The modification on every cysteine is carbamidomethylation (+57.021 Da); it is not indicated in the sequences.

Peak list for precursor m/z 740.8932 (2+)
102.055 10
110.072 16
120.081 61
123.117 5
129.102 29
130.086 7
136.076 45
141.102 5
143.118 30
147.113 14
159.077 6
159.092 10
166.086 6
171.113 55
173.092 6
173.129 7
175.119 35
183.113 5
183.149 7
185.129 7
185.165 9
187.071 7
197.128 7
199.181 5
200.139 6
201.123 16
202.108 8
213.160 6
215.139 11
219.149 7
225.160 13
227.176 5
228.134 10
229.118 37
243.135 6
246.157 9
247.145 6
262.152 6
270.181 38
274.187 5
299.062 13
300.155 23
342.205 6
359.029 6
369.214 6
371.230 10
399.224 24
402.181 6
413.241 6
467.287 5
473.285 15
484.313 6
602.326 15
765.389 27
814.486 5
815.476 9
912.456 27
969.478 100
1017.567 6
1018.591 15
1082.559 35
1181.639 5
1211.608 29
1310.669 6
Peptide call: GLVELGFYENLAR 0.99
Mods: none | Formula: C68H105N17O20 | Calculated mass: 1479.7722 Da | Precursor error: -0.2 ppm | Share of listed intensity explained: 71% | Protein match: Kinase (Esi_0030_0140, D8LKK9) | Organism: Ectocarpus siliculosus
Labelled peaks: Imm-E at 102.06 | Imm-F at 120.08 | Imm-Y at 136.08 | a2 at 143.12 | b2 at 171.11 | y1 at 175.12 | int(LA) at 185.13 | int(LV-CO) at 185.17 | int(NL-CO) at 200.14 | int(VE-CO) at 201.12 | int(LV) at 213.16 | int(EL-CO) at 215.14 | int(NL) at 228.13 | int(VE) at 229.12 | int(EL) at 243.14 | y2 at 246.16 | b3 at 270.18 | int(ELG) at 300.16 | int(LVE) at 342.21 | a4 at 371.23 | b4 at 399.22 | y4 at 473.29 | y5 at 602.33 | y6 at 765.39 | y7 at 912.46 | y8 at 969.48 | y9 at 1082.56 | y10 at 1211.61 | y11 at 1310.67

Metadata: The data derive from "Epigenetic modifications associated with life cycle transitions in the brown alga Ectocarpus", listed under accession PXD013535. The sample was obtained from Ectocarpus siliculosus. Sample conditions: strain: Ec32; material: histones from isolated nuclei; extract: acid-extracted histones, SDS-PAGE gel band, protease digest. The proteins underwent trypsin digestion. Instrument used: Q Exactive HF-X. Fragmentation used: HCD.